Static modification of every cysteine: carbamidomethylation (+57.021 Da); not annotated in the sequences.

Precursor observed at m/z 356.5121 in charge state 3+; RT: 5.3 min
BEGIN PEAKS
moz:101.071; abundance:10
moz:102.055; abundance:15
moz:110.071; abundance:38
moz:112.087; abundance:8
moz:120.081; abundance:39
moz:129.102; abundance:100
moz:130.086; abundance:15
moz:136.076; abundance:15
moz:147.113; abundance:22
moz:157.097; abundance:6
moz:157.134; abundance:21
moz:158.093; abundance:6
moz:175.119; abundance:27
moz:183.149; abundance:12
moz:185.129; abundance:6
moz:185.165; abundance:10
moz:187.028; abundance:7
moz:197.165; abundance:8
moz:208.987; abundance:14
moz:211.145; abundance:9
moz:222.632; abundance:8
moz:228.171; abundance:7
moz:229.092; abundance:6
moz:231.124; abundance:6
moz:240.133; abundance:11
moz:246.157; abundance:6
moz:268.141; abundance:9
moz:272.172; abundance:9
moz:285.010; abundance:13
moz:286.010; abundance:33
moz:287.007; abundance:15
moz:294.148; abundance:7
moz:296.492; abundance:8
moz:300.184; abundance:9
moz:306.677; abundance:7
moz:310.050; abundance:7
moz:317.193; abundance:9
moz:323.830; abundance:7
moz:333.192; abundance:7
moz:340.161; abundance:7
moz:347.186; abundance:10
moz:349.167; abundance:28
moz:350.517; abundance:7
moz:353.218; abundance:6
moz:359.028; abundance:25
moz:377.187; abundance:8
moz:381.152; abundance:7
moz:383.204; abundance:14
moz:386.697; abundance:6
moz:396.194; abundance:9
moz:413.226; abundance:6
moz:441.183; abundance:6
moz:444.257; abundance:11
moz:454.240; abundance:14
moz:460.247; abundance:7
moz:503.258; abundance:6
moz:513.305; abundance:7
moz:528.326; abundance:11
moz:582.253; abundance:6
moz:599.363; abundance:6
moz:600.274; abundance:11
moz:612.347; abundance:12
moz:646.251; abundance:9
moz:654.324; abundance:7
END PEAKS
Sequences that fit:
1. KVIGDNM[+15.9949]M[+15.9949]K, 90%
Molecular formula: C43H78N12O15S2
Calculated monoisotopic mass: 1066.5151 Da
Precursor mass error: -0.6 ppm
Intensity explained: 22%
Bonds covered: 5 of 8
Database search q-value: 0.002
Observed mass: 1066.514 Da
Peaks accounted for: y(1)-H2O+ (129.10), y(1)-NH3+ (130.09), y(1)+ (147.11), b(2)-NH3+ (211.15), b(2)+ (228.17), y(2)+ (294.15), y(3)-CH4SO+ (377.19), y(3)+ (441.18), b(5)+ (513.31)

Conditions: Digestion protease: trypsin. Precursors were fragmented using HCD; instrument: Orbitrap Exploris 480.